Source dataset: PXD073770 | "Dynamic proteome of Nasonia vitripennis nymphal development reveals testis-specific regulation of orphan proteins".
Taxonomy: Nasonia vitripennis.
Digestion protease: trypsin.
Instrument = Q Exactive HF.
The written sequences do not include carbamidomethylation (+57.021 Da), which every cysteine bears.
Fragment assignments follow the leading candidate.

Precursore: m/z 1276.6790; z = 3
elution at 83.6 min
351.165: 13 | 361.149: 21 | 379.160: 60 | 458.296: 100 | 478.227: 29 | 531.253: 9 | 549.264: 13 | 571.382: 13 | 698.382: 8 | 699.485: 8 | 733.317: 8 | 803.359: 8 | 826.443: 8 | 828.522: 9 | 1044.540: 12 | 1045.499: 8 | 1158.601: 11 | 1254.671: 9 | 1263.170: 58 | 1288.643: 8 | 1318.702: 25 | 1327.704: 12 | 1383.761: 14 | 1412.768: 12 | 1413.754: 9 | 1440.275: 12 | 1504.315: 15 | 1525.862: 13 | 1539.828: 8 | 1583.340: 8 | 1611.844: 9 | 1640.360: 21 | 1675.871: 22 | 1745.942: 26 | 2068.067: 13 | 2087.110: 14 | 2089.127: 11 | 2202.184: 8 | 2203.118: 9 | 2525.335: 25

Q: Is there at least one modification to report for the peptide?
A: No, none to report.

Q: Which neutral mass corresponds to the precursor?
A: Taking the proton mass 1.00728 off the m/z and then multiplying by 3 gives 3827.015 Da.

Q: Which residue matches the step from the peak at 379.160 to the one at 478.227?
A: Gap 99.067: valine (V), residue mass 99.068.

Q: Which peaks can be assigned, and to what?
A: {"458.296": "y4", "571.382": "y5", "699.485": "y6", "828.522": "y7", "1412.768": "y12", "1525.862": "y13", "1745.942": "y15", "2087.110": "y18", "2202.184": "y19", "2525.335": "y22", "1263.170": "y22^2+", "1383.761": "y24^2+", "1440.275": "y25^2+", "1504.315": "y27^2+", "1539.828": "y28^2+", "1583.340": "y29^2+", "1611.844": "y30^2+", "1640.360": "y31^2+", "1675.871": "y32^2+", "379.160": "b3", "478.227": "b4", "549.264": "b5", "698.382": "y12-NH3^2+", "1254.671": "y22-NH3^2+", "1318.702": "y23-NH3^2+", "361.149": "b3-H2O", "531.253": "b5-H2O", "733.317": "b8-NH3", "803.359": "b9-H2O", "1045.499": "b12-NH3", "1158.601": "b13-NH3", "351.165": "a3"}

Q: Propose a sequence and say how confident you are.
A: NTYVAGGSAGALLQPLLDNQVGYLNQENVEKIPLTK
Match confidence: secure, 99%

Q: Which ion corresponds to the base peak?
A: m/z 458.296, ion y4, the last 4 residues (PLTK), charge 1+.